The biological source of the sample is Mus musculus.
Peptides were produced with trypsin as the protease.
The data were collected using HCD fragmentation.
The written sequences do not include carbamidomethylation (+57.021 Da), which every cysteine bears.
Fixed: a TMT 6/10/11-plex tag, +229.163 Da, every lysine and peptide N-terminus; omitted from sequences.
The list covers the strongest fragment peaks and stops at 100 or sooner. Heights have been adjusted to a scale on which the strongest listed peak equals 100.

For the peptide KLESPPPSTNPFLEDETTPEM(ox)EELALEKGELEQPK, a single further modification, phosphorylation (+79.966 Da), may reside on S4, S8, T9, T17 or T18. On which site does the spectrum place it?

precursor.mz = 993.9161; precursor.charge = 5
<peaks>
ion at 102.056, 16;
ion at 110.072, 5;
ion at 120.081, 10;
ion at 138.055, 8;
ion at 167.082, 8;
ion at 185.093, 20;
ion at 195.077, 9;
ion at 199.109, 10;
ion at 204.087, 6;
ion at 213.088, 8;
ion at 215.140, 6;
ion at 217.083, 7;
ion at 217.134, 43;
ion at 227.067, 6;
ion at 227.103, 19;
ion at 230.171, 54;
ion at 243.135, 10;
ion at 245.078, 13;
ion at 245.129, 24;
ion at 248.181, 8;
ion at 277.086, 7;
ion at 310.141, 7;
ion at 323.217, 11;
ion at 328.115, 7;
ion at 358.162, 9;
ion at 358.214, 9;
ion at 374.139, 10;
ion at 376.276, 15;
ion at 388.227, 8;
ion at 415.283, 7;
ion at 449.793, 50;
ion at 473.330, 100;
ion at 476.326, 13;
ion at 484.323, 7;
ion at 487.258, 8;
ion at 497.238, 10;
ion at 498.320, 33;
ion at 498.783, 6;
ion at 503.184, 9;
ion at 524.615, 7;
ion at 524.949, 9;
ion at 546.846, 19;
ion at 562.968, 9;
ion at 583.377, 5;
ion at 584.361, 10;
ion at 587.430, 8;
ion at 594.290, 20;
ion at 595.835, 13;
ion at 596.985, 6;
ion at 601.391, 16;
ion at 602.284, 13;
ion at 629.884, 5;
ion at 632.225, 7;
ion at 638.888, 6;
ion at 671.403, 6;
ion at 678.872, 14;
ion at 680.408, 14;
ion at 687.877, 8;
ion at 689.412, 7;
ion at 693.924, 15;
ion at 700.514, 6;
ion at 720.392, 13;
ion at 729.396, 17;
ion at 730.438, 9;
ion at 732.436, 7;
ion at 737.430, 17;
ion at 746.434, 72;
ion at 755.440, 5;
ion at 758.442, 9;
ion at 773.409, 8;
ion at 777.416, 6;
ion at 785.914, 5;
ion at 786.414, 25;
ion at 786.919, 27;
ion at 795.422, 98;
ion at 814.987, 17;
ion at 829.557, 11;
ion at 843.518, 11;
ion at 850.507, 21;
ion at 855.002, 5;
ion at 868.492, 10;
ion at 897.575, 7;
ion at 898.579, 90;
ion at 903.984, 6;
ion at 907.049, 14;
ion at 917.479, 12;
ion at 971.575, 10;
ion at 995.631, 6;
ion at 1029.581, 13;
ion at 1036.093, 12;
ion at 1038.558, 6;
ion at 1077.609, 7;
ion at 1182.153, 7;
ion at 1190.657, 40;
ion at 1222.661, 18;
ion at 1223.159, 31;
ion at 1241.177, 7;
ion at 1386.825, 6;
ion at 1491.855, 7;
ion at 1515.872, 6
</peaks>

The modified residue is S4: KLES(ph)PPPSTNPFLEDETTPEM(ox)EELALEKGELEQPK. S4 accounts for b4++ at 498.783, b6++ at 595.835 and b6 at 1190.657, which S8 cannot do. ion(s): b6++ at 595.835, b8++ at 687.877 and b6 at 1190.657 | fits: S4 | does not fit: T9. The observation of b6++ at 595.835, b10++ at 795.422 and b6 at 1190.657 is consistent with S4 and inconsistent with T17.

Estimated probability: 0.99
Matched peaks: 102.06 [Imm-E]; 120.08 [Imm-F]; 167.08 [internal-PS-H2O]; 185.09 [internal-PS]; 199.11 [internal-TP]; 215.14 [internal-LE-CO]; 217.08 [internal-ED-CO]; 217.13 [internal-PF-CO]; 227.07 [internal-ED-H2O]; 227.10 [internal-PE]; 230.17 [intact tag]; 243.14 [internal-LE]; 245.08 [internal-ED]; 245.13 [internal-PF]; 277.09 [internal-EM(ox)]; 358.16 [internal-LED]; 358.21 [internal-PFL]; 374.14 [internal-PEM(ox)]; 376.28 [y1]; 415.28 [b3++]; 449.79 [b4-H3PO4++]; 473.33 [y2]; 487.26 [internal-PFLE]; 497.24 [internal-PPSTN]; 498.32 [b5-H3PO4++]; 498.78 [b4++]; 503.18 [internal-PEM(ox)E]; 546.85 [b6-H3PO4++]; 583.38 [y3-H2O]; 584.36 [y3-NH3]; 587.43 [b1]; 594.29 [internal-PPPSTN]; 595.84 [b6++]; 601.39 [y3]; 602.28 [internal-PFLED]; 632.23 [internal-PEM(ox)EE]; 638.89 [b8-H3PO4++]; 678.87 [b8-H2O++]; 687.88 [b8++]; 689.41 [b9-H3PO4++]; 693.92 [y8++]; 700.51 [b2]; 729.40 [b9-H2O++]; 730.44 [y4]; 746.43 [b10-H3PO4++]; 758.44 [y9++]; 786.41 [b10-H2O++]; 786.92 [b10-NH3++]; 795.42 [b10++]; 814.99 [y10++]; 829.56 [b3]; 843.52 [y5]; 850.51 [y11++]; 868.49 [b12-H3PO4++]; 898.58 [b4-H3PO4]; 907.05 [y12++]; 917.48 [b12++]; 971.58 [y13++]; 995.63 [b5-H3PO4]; 1029.58 [y7]; 1036.09 [y14++]; 1038.56 [b14++]; 1190.66 [b6]; 1222.66 [y17++]; 1223.16 [y17++ isotope]; 1491.86 [b10-H3PO4]; 1515.87 [y9]